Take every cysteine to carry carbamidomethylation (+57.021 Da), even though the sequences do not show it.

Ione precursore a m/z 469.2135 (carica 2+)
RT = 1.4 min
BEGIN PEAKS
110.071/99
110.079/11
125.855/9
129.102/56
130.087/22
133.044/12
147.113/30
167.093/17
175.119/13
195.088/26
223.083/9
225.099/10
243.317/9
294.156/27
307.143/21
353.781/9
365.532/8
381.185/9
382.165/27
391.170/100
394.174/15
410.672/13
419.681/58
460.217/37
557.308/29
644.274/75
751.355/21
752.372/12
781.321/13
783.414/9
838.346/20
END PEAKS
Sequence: VGHSYSCK, probability 99%
PTMs: only the fixed ones
Precursor error: +0.1 ppm
Cleavages seen: 7 of 7
Observed mass: 936.412 Da
Annotation: 391.170 -> y6²⁺; 110.071 -> immonium H; 644.274 -> y5; 419.681 -> y7²⁺; 129.102 -> a2; 460.217 -> precursor-H2O²⁺; 147.113 -> y1; 294.156 -> b3; 382.165 -> y6-H2O²⁺; 195.088 -> int GH; 130.087 -> y1-NH3; 307.143 -> y2; 838.346 -> y7; 167.093 -> int GH-CO; 394.174 -> y3; 410.672 -> y7-H2O²⁺; 781.321 -> y6; 133.044 -> immonium C(cam); 225.099 -> int HS; 381.185 -> b4

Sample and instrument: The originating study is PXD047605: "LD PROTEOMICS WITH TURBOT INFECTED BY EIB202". The sample originates from Scophthalmus maximus. Experimental condition: material: liver lipid droplets; time: 48 hours post-injection; treatment: PBS injection (control). Cleaved with trypsin. The measurements used Q Exactive HF as the mass spectrometer and HCD for fragmentation.